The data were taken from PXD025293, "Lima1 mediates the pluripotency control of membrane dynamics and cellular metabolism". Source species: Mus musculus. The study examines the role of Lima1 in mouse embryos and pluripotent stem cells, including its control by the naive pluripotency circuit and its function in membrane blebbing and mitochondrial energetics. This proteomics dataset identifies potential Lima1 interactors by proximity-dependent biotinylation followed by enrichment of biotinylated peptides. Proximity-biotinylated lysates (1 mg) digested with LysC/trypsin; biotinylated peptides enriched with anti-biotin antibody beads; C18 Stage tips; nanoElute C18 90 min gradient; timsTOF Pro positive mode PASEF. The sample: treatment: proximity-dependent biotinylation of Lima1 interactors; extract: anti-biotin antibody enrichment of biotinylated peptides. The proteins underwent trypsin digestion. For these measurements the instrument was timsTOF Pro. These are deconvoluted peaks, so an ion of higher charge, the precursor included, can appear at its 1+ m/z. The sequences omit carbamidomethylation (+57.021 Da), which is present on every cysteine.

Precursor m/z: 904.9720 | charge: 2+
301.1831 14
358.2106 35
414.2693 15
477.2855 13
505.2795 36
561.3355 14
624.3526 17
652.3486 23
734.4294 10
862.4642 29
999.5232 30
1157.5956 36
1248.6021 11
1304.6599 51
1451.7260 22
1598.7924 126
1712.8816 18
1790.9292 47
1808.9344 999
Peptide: PIFFFGTHETAFLGPK, 99%
Molecular formula: C90H125N19O21; Precursor error: -0.2 ppm; Explained intensity: 95%; Bonds covered: 9 of 15; Measured neutral mass: 1807.929 Da; Cleavage: one end was not made by the enzyme; Residues the ladder does not order: P1-I2, G6-T7, E9-A11, G14-K16
Assigned peaks:
301.1831 14 y3
358.2106 35 b3
414.2693 15 y4
477.2855 13 a4
505.2795 36 b4
561.3355 14 y5
624.3526 17 a5
652.3486 23 b5
734.4294 10 unassigned
862.4642 29 y8
999.5232 30 y9
1157.5956 36 y11
1248.6021 11 b11
1304.6599 51 y12
1451.7260 22 y13
1598.7924 126 y14
1712.8816 18 unassigned
1790.9292 47 unassigned
1808.9344 999 prec